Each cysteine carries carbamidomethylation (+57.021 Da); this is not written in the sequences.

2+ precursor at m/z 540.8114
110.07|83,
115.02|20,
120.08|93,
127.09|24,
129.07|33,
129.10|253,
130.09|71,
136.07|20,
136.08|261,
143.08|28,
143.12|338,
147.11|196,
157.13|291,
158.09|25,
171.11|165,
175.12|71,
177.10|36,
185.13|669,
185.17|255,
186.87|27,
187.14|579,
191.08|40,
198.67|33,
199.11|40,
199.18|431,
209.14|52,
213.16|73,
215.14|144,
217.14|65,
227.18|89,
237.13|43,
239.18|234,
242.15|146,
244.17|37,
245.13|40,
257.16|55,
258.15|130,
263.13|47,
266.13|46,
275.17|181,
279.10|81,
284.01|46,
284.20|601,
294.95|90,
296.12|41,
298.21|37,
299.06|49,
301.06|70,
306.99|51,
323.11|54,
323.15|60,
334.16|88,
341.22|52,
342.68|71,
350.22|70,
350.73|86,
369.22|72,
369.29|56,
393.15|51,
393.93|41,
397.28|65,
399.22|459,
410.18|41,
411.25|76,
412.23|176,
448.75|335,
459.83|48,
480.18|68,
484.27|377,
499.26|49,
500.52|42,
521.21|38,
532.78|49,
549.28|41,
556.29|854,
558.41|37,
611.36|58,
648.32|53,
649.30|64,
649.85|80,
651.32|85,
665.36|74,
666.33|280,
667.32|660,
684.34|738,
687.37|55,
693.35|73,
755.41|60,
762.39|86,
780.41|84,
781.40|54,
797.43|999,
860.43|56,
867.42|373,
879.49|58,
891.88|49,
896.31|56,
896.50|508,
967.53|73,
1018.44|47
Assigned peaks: 147.11 -> y1 +K; 275.17 -> y2 +Q; 412.23 -> y3 +H; 499.26 -> y4 +S; 556.29 -> y5 +G; 684.34 -> y6 +Q; 342.68 -> y6²⁺; 797.43 -> y7 +I; 399.22 -> y7²⁺; 896.50 -> y8 +V; 448.75 -> y8²⁺; 967.53 -> y9 +A; 484.27 -> y9²⁺; 185.13 -> b2 +LA; 284.20 -> b3 +V; 397.28 -> b4 +I; 129.10 -> y1-H2O; 130.09 -> y1-NH3; 257.16 -> y2-H2O; 258.15 -> y2-NH3; 666.33 -> y6-H2O; 667.32 -> y6-NH3; 334.16 -> y6-NH3²⁺; 780.41 -> y7-NH3; 157.13 -> a2; 369.29 -> a4; 143.12 -> int AV-CO; 171.11 -> int AV; 185.17 -> int VI-CO; 213.16 -> int VI; 242.15 -> int IQ; 266.13 -> int HQ; 341.22 -> int VIQ; 410.18 -> int QGSH; 110.07 -> immonium H
Matches:
* LAVIQGSHQK (prob. 99%)
Mods: none; Formula: C47H81N15O14; Precursor mass error: -0.5 ppm; Intensity explained: 65%; Source protein: Pseudouridylate synthase TRUB2, mitochondrial (TRUB2, O95900); Residues: 165-174; Protein's organism: Homo sapiens; Residues the ladder does not order: none

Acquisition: Sample origin: Homo sapiens. Note that fragmentation was by HCD.